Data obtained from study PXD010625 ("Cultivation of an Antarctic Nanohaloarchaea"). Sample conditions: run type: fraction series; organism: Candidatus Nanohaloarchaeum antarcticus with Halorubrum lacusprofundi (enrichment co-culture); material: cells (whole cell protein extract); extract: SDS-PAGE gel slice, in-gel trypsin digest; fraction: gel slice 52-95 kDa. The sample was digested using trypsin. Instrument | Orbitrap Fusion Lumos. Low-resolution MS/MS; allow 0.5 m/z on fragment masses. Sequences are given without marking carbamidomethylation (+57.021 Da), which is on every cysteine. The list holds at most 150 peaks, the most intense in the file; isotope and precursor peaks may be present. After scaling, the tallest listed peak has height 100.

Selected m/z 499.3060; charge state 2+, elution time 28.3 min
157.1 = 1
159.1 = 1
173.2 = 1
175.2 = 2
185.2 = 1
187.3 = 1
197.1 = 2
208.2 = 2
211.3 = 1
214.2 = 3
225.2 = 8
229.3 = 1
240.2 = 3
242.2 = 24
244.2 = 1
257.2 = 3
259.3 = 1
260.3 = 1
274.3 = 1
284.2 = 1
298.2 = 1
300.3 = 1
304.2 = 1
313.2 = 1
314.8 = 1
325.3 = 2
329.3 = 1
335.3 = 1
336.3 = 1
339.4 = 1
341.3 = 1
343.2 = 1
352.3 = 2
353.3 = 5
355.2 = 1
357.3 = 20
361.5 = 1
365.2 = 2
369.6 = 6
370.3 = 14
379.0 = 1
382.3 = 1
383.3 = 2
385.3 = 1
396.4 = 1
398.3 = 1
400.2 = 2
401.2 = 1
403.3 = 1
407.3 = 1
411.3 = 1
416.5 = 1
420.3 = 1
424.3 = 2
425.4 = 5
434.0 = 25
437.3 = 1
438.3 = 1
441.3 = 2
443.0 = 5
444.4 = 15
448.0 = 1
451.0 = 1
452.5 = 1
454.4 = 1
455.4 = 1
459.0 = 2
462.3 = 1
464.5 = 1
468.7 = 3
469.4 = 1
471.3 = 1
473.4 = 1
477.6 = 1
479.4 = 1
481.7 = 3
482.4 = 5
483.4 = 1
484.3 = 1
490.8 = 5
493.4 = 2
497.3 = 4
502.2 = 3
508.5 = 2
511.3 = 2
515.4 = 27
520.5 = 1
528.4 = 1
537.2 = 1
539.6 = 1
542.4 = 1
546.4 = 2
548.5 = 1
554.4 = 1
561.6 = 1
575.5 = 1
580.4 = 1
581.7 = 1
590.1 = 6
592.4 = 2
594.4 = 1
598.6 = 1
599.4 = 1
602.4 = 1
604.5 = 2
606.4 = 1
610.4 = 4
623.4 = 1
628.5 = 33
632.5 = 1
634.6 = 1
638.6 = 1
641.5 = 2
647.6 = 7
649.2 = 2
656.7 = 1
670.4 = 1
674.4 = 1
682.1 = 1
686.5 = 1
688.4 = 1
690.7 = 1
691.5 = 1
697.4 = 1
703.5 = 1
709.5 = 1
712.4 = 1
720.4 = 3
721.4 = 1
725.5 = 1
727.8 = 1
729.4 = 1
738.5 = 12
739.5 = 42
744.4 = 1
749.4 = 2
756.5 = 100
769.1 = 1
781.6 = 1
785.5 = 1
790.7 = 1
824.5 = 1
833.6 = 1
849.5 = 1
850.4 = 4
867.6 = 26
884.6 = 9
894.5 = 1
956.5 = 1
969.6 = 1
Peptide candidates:
1. LQQIASPLK (confidence 0.99)
Modified residues: none; Error: +0.7 ppm; Intensity explained: 67%; Bond coverage: 7 of 8; Measured neutral mass: 996.597 Da; Stretches of unproven order: L8-K9
Annotation: {"357.3": "y3+", "444.4": "y4+", "515.4": "y5+", "628.5": "y6+", "756.5": "y7+", "884.6": "y8+", "443.0": "y8++", "242.2": "b2+", "370.3": "b3+", "738.5": "b7+", "610.4": "y6-H2O+", "739.5": "y7-NH3+", "867.6": "y8-NH3+", "434.0": "y8-H2O++", "225.2": "b2-NH3+", "353.3": "b3-NH3+", "720.4": "b7-H2O+", "214.2": "a2+", "721.4": "b7-H2O+ iso1"}